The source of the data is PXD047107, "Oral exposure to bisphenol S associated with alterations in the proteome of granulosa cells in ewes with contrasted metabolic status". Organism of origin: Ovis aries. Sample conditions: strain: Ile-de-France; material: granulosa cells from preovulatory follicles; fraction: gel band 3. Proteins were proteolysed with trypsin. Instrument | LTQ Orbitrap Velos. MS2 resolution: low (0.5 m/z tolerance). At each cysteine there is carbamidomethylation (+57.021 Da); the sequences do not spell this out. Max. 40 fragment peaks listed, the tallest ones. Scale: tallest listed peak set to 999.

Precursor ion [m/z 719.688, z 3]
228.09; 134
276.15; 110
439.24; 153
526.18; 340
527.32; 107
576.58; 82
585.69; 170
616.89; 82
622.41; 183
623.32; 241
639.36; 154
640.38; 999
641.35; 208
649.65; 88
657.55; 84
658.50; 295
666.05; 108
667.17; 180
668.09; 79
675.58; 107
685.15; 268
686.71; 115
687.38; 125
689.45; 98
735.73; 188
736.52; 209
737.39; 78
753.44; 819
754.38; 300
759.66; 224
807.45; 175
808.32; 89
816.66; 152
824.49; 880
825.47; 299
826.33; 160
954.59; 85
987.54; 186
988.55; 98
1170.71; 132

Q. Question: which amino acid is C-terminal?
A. Arginine, written R.

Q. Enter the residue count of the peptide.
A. Peptide length = 18 residues.

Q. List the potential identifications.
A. LNIAREEQDTYALNSYTR (confidence 99%)

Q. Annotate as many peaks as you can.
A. 228.09 is b2, 276.15 is y2, 439.24 is y3, 526.18 is y4, 527.32 is y4 isotope, 585.69 is b10(2+), 622.41 is y5-H2O, 623.32 is y5-NH3, 640.38 is y5, 641.35 is y5 isotope, 657.55 is y11-H2O(2+), 658.50 is b11-H2O(2+), 753.44 is y6, 754.38 is y6 isotope, 759.66 is b13(2+), 807.45 is y7-NH3 or b14-H2O(2+), 816.66 is b14(2+), 824.49 is y7, 825.47 is y7 isotope, 954.59 is b8, 987.54 is y8, 988.55 is y8 isotope, 1170.71 is b10